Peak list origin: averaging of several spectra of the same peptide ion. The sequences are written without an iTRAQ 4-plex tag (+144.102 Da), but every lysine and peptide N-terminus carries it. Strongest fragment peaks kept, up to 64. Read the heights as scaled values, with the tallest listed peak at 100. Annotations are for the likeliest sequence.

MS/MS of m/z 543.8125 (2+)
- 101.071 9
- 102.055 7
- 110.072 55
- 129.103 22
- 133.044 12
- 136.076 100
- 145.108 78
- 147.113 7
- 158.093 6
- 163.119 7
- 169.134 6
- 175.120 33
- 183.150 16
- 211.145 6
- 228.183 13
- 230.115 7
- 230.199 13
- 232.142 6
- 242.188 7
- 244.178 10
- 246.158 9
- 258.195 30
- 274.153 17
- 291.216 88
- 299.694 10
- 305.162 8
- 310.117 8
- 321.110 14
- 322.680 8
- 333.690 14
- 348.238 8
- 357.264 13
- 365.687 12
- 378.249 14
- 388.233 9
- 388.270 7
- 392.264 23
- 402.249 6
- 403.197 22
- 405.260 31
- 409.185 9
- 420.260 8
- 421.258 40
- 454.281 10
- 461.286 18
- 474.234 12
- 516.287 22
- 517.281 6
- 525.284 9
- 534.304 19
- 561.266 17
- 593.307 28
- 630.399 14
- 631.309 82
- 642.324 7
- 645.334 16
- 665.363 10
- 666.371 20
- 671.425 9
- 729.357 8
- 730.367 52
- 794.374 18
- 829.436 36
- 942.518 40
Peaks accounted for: y1+ +R at 175.120 | y3+ +VF at 421.258 | y5+ +GD at 593.307 | y6+ +H at 730.367 | y6++ at 365.687 | y7+ +V at 829.436 | b1+ +L at 258.195 | b2+ +V at 357.264 | b5+ +HGD at 666.371 | b5++ at 333.690 | y1-NH3+ at 158.093 | y2-NH3+ at 305.162 | a1+ at 230.199 | int(HGD) at 310.117 | int(VHGD) at 409.185 | immonium H at 110.072 | whole tag at 145.108
Suggested sequence: LVHGDVFR, secure, 99%
Mods: only the fixed ones
Molecular formula: C47[13C]3H79N14[15N]O12
Monoisotopic mass: 1085.6104 Da
Backbone bonds with an ion: 5 of 7

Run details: Organism of origin: Plasmodium falciparum. The experiment used HCD for fragmentation.